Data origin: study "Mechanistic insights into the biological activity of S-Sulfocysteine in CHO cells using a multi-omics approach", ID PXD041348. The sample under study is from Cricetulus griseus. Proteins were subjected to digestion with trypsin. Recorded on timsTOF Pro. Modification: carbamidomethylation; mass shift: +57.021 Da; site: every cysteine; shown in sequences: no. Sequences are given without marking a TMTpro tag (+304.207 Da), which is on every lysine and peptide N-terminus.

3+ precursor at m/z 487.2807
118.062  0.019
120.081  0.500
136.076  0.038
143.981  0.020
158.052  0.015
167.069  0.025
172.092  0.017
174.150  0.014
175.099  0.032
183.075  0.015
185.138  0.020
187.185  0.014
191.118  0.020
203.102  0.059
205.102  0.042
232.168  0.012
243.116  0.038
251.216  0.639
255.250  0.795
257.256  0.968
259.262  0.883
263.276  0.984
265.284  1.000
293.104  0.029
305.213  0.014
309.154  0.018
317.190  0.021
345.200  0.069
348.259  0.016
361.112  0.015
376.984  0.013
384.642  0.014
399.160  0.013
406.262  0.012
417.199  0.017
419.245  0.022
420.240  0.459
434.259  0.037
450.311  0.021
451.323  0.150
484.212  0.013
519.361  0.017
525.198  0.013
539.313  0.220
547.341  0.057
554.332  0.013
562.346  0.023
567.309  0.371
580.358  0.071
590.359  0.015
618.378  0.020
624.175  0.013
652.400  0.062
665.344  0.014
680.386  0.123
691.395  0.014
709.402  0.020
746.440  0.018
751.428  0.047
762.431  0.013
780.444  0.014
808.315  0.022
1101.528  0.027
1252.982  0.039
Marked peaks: 120.081 Imm-F; 420.240 b(1); 567.309 b(2); 539.313 a(2); 451.323 y(1); 680.386 b(3); 580.358 y(2); 652.400 a(3); 751.428 b(4); 562.346 y(2)-18; 709.402 y(3); 691.395 y(3)-18; 305.213 whole tag; 780.444 y(4); 762.431 y(4)-18
Match: DFLAEEK
How sure: 99%
Other contenders: n/a
Chemical formula: C54[13C]14H108N10[15N]4O20
Theoretical neutral mass: 1458.8215 Da
Matched intensity: 25%
Bond coverage: 6 of 6
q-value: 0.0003
Neutral mass: 1458.820 Da